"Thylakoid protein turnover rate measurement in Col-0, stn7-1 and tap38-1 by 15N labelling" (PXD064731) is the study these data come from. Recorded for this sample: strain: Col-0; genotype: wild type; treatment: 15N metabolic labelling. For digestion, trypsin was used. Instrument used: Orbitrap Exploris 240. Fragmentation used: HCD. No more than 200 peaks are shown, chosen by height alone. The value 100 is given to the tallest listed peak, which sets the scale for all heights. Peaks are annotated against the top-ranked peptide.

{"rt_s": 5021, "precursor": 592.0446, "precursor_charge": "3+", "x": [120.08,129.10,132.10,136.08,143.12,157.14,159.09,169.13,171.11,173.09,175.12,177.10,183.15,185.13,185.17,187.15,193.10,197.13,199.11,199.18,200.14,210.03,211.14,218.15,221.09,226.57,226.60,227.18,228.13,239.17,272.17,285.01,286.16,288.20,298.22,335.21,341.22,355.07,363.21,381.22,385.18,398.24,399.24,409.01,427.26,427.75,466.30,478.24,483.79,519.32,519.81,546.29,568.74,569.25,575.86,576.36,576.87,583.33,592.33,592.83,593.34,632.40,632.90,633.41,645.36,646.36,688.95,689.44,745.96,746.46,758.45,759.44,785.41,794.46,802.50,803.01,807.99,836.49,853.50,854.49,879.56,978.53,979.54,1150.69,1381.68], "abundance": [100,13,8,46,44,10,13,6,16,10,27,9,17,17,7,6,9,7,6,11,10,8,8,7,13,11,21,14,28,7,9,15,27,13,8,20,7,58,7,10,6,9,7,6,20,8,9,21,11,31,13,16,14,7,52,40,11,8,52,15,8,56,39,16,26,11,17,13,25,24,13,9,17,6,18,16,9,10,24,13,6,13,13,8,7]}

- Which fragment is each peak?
  a2 143.12; b2 171.11; y1 175.12; y2 272.17; int(LLN) 341.22; b4-NH3 381.22; b4 398.24; y7++ 427.26; y7++ isotope 427.75; y8++ 483.79; y9++ 519.32; y9++ isotope 519.81; y10++ 575.86; y10++ isotope 576.36; y10++ 2nd isotope 576.87; y11++ 632.40; y11++ isotope 632.90; y11++ 2nd isotope 633.41; y12++ 688.95; y13++ 745.96; y13++ isotope 746.46; y14++ 802.50; y14++ isotope 803.01; y7-NH3 836.49; y7 853.50; y7 isotope 854.49; y10 1150.69

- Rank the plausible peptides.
  GLLNLILALPTNLRPR (99%)

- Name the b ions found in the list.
  b2 and b4.